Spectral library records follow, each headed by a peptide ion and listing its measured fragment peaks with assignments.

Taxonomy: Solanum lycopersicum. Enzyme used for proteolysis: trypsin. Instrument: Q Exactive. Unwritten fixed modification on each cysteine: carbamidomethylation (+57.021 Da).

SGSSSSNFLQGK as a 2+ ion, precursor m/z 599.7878
120.081 | 21% imm(F); 129.102 | 84% y1-H2O; 130.087 | 19% y1-NH3; 136.076 | 44%; 145.061 | 62% b2
147.112 | 35% y1; 157.060 | 24%; 159.076 | 28%; 175.119 | 26%; 204.134 | 36% y2
212.103 | 28%; 232.092 | 22% b3; 266.153 | 21%; 276.101 | 70%; 283.105 | 29%
307.178 | 34%; 308.159 | 30%; 314.181 | 22% y3-H2O; 315.165 | 28% y3-NH3; 325.187 | 100%
332.192 | 27% y3; 371.174 | 25%; 445.278 | 25% y4; 468.188 | 32%; 729.382 | 38%
752.352 | 44%; 793.428 | 23% y7; 880.446 | 24% y8
Confidence: secure, 99%

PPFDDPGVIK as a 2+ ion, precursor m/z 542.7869
120.081 | 12% imm(F); 124.112 | 2%; 126.055 | 10%; 129.102 | 31% y1-H2O; 130.086 | 34% y1-NH3
147.113 | 48% y1; 155.081 | 12% internal-PG; 167.082 | 4%; 167.118 | 4% a2; 185.165 | 2%
195.113 | 5% b2; 213.087 | 1% internal-DP; 217.133 | 23% internal-PF-CO; 226.155 | 6%; 242.186 | 6% y2-H2O
245.128 | 11% internal-PF; 254.150 | 35% internal-PGV; 260.197 | 32% y2; 270.109 | 3% internal-DPG; 272.160 | 1%
339.239 | 13%; 341.182 | 2%; 342.181 | 6% b3; 359.266 | 3% y3; 360.155 | 12% internal-PFD
360.194 | 2%; 363.658 | 1%; 367.234 | 15% internal-PGVI; 369.177 | 3% internal-DPGV; 378.129 | 4% internal-FDD
385.137 | 3% internal-DDPG; 385.245 | 3%; 416.287 | 4% y4; 429.176 | 2%; 456.209 | 1%
457.209 | 24% b4; 475.182 | 47% internal-PFDD; 482.260 | 1%; 484.202 | 4%; 494.261 | 17% y9++
495.328 | 3%; 500.250 | 6%; 513.340 | 100% y5; 526.230 | 3%; 532.204 | 2%
554.224 | 3% b5-H2O; 572.235 | 85% b5; 597.289 | 2%; 603.276 | 1%; 611.248 | 1%
626.282 | 2%; 628.367 | 6% y6; 629.259 | 8% internal-PFDDPG; 631.272 | 6%; 682.319 | 1%
698.312 | 3% a7; 700.330 | 7%; 708.289 | 1%; 710.324 | 1%; 726.308 | 38% b7
728.325 | 15%; 743.394 | 14% y7; 797.382 | 35% a8; 807.366 | 2% b8-H2O; 813.411 | 1%
825.378 | 35% b8; 841.408 | 4%; 890.461 | 21% y8; 910.464 | 3% a9; 938.461 | 4% b9
969.500 | 1% y9-H2O; 987.514 | 20% y9
Confidence: secure, 99%